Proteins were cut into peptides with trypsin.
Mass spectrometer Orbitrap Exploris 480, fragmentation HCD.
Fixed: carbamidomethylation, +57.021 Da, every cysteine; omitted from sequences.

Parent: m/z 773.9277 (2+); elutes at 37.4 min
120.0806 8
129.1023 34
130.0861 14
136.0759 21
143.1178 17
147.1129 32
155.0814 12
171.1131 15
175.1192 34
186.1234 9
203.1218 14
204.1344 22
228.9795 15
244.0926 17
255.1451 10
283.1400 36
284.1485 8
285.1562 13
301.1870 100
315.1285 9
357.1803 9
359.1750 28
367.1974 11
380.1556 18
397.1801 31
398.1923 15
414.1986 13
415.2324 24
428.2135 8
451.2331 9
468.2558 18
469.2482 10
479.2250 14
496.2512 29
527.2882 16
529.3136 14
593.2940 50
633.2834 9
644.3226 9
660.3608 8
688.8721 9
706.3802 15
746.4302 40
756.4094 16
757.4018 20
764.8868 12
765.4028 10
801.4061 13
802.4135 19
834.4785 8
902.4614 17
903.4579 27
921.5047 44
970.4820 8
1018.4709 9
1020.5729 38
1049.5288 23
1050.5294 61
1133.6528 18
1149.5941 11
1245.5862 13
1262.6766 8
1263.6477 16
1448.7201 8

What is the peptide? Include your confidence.
VANELVSKLPEGYK
Confidence: 95%
Alternatives: none in contention

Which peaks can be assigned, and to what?
  129.1023 y1-H2O
  130.0861 y1-NH3
  136.0759 immonium Y
  143.1178 a2
  147.1129 y1
  171.1131 b2
  285.1562 b3
  315.1285 int(ANE)
  367.1974 y3
  414.1986 b4
  428.2135 int(ANEL)
  527.2882 b5
  593.2940 y5
  688.8721 y12²⁺
  706.3802 y6
  834.4785 y7
  921.5047 y8
  1020.5729 y9
  1133.6528 y10

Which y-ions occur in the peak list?
y1, y3, y5, y6, y7, y8, y9, y10 and y12.

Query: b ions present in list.
b2, b3, b4 and b5.